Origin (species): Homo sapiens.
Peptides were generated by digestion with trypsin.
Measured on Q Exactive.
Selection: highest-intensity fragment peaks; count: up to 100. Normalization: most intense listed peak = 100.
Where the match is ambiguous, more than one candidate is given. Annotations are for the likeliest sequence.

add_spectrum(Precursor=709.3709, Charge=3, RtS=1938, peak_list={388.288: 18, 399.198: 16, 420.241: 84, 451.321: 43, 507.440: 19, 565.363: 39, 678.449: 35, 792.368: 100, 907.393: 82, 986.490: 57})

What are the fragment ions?
451.321 is y1 +K(tmtpro), 565.363 is y2 +N, 678.449 is y3 +L, 420.241 is b1 +(tmtpro)-D, 792.368 is b4 +QED, 907.393 is b5 +D

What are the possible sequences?
(tmtpro)-DQEDDEQQRLNK(tmtpro)
Estimated confidence: 99%

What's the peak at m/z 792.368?
m/z 792.368 is due to b4, that is, the first 4 residues (DQED), charge 1+.

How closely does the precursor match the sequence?
Against the calculated m/z of 709.3705, the error is +0.6 ppm.

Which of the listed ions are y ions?
y1, y2 and y3.

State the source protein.
Rab GTPase-binding effector protein 1 (RABEP1, Q15276), residues 320 to 331.